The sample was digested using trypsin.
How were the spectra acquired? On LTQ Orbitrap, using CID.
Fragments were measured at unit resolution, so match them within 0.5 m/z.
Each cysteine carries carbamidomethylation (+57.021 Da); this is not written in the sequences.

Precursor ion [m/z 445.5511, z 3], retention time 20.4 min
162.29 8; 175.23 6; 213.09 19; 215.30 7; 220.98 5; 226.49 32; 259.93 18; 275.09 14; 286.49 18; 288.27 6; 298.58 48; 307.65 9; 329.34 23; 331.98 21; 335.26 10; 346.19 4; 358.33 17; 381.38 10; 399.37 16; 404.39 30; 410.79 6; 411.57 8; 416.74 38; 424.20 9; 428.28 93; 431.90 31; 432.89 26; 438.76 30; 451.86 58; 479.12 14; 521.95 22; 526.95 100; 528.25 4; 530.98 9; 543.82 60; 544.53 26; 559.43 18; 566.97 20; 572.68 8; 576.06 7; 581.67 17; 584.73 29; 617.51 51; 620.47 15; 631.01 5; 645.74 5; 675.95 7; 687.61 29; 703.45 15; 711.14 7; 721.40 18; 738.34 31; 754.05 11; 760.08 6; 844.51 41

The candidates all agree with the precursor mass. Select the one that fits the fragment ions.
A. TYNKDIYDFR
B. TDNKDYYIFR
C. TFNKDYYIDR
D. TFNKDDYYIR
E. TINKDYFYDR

TFNKDDYYIR, option D.

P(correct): 99%
Matched peaks: 175.23 y1, 288.27 y2, 307.65 y4^2, 335.26 a3, 346.19 b3-NH3, 543.82 y8^2, 617.51 y9^2, 721.40 b6, 844.51 y6